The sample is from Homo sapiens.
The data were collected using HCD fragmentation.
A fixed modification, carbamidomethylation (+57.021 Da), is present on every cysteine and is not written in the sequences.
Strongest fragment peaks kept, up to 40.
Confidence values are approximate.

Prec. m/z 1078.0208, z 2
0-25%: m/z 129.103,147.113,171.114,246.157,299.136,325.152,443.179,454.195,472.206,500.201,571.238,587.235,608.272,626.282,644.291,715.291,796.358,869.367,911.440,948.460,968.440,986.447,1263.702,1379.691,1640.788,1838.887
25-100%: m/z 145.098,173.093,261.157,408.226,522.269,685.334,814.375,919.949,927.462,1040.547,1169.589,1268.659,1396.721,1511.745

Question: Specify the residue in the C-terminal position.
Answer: K = lysine.

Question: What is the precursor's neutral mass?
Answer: With 1.00728 as the proton mass, (m/z − 1.00728) × 2 = 2154.027 Da.

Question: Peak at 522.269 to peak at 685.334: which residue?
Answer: The spacing of 163.065 matches tyrosine (Y), whose residue mass is 163.063.

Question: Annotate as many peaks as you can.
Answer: {"y1-H2O": 129.103, "a2": 145.098, "y1": 147.113, "b2": 173.093, "y2": 261.157, "b4-H2O": 299.136, "y3": 408.226, "int. PTED": 443.179, "int. EDQV": 472.206, "y4": 522.269, "int. PTEDQ": 571.238, "b7-H2O": 626.282, "b7": 644.291, "y5": 685.334, "y6": 814.375, "b9-H2O": 869.367, "y15-NH3++": 911.440, "y15++": 919.949, "y7": 927.462, "y16++": 948.460, "b10-H2O": 968.440, "b10": 986.447, "y8": 1040.547, "y9": 1169.589, "y10": 1268.659, "y11-NH3": 1379.691, "y11": 1396.721, "y12": 1511.745, "y13": 1640.788, "y15": 1838.887}

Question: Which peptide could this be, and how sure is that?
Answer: TASGPTEDQVEILEYNFNK, secure, 99%

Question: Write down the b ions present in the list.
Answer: b2, b7 and b10.

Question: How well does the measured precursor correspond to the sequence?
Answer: The calculated value is m/z 1078.0131, and the resulting error is +7.1 ppm.

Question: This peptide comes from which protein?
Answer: Homeodomain-only protein (HOPX, Q9BPY8), residues 5 to 23.